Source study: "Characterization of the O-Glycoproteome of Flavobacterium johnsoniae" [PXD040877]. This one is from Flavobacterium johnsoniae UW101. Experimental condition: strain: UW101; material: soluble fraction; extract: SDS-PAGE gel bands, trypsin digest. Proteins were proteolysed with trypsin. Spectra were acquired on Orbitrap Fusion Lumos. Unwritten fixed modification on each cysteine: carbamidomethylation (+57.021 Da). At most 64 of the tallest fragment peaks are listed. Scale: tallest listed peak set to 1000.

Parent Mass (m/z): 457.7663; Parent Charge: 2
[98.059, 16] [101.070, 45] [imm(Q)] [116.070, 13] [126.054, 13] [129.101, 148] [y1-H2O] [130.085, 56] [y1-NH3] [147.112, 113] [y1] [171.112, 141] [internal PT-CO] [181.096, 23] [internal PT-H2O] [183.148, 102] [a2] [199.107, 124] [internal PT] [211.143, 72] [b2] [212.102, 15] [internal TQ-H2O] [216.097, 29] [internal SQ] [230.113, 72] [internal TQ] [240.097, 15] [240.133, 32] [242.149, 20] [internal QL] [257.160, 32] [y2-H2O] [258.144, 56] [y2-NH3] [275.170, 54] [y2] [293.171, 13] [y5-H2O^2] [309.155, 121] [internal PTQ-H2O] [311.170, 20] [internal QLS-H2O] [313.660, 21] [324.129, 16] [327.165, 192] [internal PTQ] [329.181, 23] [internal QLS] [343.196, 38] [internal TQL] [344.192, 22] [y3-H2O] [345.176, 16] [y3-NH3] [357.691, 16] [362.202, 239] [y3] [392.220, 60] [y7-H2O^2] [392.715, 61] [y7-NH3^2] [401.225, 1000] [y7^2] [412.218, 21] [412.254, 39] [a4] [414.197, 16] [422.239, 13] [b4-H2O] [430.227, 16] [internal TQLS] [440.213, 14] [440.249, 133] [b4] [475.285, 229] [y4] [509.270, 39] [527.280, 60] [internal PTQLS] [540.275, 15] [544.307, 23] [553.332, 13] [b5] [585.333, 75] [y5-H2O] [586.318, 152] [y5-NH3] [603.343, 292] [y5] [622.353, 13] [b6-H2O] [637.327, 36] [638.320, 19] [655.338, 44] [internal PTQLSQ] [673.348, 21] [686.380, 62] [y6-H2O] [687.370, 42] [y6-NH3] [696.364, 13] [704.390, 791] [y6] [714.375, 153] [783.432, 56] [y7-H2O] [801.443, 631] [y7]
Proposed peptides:
  IPTQLSQK [0.99]
Mass error: -5.7 ppm; Bonds covered: 7 of 7; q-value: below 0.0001; Source protein: Chaperone DnaJ domain protein (Fjoh_2374, A5FHB1); Residues: 284-291; Residues the ladder does not order: none